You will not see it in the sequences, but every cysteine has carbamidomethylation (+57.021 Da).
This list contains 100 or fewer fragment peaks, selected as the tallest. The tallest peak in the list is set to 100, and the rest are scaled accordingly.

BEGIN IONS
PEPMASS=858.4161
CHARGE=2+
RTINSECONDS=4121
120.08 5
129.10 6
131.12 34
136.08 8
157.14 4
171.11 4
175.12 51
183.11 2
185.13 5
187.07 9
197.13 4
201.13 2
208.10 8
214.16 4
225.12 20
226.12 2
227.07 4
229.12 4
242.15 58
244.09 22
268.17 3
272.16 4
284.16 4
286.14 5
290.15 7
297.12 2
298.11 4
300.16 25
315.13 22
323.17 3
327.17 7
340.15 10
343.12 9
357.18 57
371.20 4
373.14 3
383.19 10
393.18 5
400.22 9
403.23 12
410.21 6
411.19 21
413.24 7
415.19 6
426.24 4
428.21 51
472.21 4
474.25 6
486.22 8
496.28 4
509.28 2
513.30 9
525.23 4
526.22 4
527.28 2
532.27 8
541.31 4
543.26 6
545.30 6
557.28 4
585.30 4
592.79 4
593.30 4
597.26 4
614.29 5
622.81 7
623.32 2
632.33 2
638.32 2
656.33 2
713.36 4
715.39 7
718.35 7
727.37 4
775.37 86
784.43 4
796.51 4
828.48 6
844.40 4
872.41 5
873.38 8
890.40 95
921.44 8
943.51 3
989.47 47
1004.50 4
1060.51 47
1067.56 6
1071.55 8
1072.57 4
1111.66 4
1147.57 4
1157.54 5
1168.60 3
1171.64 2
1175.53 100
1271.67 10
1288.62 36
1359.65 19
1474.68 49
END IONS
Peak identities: 157.14 internal-AI-CO, 171.11 internal-AV, 175.12 y1+, 185.13 internal-AI, 187.07 internal-DA, 201.13 internal-ID-CO, 214.16 a2+, 225.12 b2-NH3+, 229.12 internal-ID, 242.15 b2+, 244.09 internal-QD, 286.14 internal-DAV, 290.15 y2+, 300.16 internal-DAI, 315.13 internal-QDA, 340.15 b3-NH3+, 357.18 b3+, 371.20 internal-AIDA, 400.22 a4+, 403.23 y3+, 410.21 b4-H2O+, 411.19 b4-NH3+, 428.21 b4+, 532.27 y4+, 656.33 b6+, 718.35 y5+, 775.37 y6+, 873.38 y7-NH3+, 890.40 y7+, 989.47 y8+, 1060.51 y9+, 1175.53 y10+, 1288.62 y11+, 1359.65 y12+, 1474.68 y13+
Putative IDs:
* LQDAIDAVN[Deamidated]GWELDR (confidence 0.99)
Molecular formula: C74H114N20O27; Monoisotopic mass: 1714.8162 Da; Backbone bonds with an ion: 13 of 14; From protein: Energy-dependent translational throttle protein EttA (mac1, Q1DEU5); Location: 130-144

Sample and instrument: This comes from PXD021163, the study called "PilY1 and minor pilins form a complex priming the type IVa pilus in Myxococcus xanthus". This one is from Myxococcus xanthus DK 1622. Experimental condition: strain: DK1622 derivative. enzyme=trypsin. The instrument in this experiment was Q Exactive.